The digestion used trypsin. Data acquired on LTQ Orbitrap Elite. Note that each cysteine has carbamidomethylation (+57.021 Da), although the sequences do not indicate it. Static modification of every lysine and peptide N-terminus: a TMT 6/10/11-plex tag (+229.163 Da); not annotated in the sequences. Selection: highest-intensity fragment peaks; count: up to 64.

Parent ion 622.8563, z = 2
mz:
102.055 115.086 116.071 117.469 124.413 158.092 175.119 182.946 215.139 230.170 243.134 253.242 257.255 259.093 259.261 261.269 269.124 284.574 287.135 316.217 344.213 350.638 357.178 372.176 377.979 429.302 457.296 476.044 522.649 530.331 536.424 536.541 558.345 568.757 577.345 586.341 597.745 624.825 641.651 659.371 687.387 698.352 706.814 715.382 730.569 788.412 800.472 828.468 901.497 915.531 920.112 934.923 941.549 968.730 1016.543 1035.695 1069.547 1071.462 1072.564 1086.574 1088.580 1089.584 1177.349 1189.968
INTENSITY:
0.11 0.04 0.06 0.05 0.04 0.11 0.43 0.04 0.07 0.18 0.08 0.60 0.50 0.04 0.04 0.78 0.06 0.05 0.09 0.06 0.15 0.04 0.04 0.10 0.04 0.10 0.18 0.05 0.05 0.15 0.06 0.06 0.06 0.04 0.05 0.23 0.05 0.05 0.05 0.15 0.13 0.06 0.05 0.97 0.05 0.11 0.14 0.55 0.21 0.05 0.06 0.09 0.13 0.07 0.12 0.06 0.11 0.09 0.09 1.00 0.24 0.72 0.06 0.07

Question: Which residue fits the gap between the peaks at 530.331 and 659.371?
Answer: The spacing comes out at 129.040. That corresponds to glutamate (E), residue mass 129.043.

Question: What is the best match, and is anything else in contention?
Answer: NIEELIER
Match confidence: 0.99

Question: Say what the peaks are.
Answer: 175.119 = y1, 530.331 = y4, 659.371 = y5, 788.412 = y6, 901.497 = y7, 344.213 = b1, 457.296 = b2, 586.341 = b3, 715.382 = b4, 828.468 = b5, 941.549 = b6, 158.092 = y1-NH3, 287.135 = y2-NH3, 698.352 = b4-NH3, 316.217 = a1, 429.302 = a2, 558.345 = a3, 687.387 = a4, 800.472 = a5, 372.176 = internal-IEE, 102.055 = imm(E), 230.170 = cleaved tag